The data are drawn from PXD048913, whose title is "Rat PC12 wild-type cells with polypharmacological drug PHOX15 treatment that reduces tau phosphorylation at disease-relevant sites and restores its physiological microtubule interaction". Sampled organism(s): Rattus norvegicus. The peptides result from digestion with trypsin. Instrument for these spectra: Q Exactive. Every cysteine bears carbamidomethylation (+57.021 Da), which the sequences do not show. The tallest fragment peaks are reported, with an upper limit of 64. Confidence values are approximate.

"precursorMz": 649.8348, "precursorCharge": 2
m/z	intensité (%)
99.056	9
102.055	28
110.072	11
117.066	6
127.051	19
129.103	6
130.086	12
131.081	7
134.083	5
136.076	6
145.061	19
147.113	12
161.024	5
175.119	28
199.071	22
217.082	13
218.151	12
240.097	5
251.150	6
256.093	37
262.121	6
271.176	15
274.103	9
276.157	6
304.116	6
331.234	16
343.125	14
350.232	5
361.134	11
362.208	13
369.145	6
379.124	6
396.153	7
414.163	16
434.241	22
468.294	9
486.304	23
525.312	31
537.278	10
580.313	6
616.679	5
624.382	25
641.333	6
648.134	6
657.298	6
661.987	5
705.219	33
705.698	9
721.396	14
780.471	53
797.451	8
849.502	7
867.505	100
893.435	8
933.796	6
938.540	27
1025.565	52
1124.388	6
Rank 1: GSESASGVVGHLAK, fairly high
Calculated mass: 1297.6626 Da | Error: -5.8 ppm | Bonds covered: 11 of 13 | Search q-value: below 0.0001 | Species: Rattus norvegicus | Residues whose order the peaks leave open: G1-S2, G7-V8
Annotation: 102.055 E immonium | 110.072 H immonium | 117.066 a2 | 127.051 b2-H2O | 129.103 y1-H2O | 130.086 y1-NH3 | 145.061 b2 | 147.113 y1 | 199.071 internal SE-H2O | 217.082 internal SE | 218.151 y2 | 251.150 internal HL | 256.093 b3-H2O | 274.103 b3 | 304.116 internal SES | 331.234 y3 | 343.125 b4-H2O | 361.134 b4 | 414.163 b5-H2O | 468.294 y4 | 525.312 y5 | 624.382 y6 | 641.333 precursor-NH3 2+ | 780.471 y8 | 849.502 y9-H2O | 867.505 y9 | 938.540 y10 | 1025.565 y11